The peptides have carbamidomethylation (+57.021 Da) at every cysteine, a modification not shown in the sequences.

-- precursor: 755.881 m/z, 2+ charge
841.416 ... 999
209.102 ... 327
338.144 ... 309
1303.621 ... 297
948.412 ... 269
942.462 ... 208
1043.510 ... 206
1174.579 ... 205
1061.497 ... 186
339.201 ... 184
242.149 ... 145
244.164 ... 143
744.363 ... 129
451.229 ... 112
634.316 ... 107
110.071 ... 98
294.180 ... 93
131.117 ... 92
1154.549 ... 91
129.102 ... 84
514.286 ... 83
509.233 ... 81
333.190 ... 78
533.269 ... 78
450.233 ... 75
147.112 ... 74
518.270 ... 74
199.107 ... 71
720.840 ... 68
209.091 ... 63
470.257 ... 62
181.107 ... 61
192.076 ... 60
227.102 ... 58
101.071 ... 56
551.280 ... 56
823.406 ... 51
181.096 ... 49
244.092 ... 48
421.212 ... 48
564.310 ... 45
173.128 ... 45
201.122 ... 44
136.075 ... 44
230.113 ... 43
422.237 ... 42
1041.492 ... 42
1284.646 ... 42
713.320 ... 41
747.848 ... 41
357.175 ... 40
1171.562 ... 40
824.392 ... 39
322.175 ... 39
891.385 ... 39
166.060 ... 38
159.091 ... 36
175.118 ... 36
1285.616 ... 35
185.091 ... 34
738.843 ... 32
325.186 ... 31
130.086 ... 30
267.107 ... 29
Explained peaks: 147.112 (y1 +K); 333.190 (y2 +W); 518.270 (y4 +GQ); 744.363 (y6 +PE); 841.416 (y7 +P); 421.212 (y7^2+); 942.462 (y8 +T); 1043.510 (y9 +T); 1171.562 (y10 +Q); 1284.646 (y11 +L); 227.102 (b2 +EP); 129.102 (y1-H2O); 130.086 (y1-NH3); 823.406 (y7-H2O); 824.392 (y7-NH3); 1154.549 (y10-NH3); 634.316 (y11-NH3^2+); 209.091 (b2-H2O); 322.175 (b3-H2O); 450.233 (b4-H2O); 551.280 (b5-H2O); 199.107 (a2); 230.113 (int(QT)); 242.149 (int(LQ)); 339.201 (int(PLQ)); 509.233 (int(PPEGQ)); 101.071 (immonium Q); 159.091 (immonium W)
Match: EPLQTTPPEGQWK (prob. 99%)
Formula: C68H103N17O22 | Share of listed intensity explained: 49% | Bond coverage: 9 of 12 | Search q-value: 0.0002 | Specificity: one end was not made by the enzyme | Order not fixed by the main ion series: E1-P2, P8-E9, G10-Q11

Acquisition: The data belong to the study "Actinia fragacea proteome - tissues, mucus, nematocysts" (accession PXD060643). Material from Actinia fragacea was analysed. Conditions of this sample: extract: SDT buffer protein extract, trypsin digest. Protease for the digest: trypsin. Run on Q Exactive HF.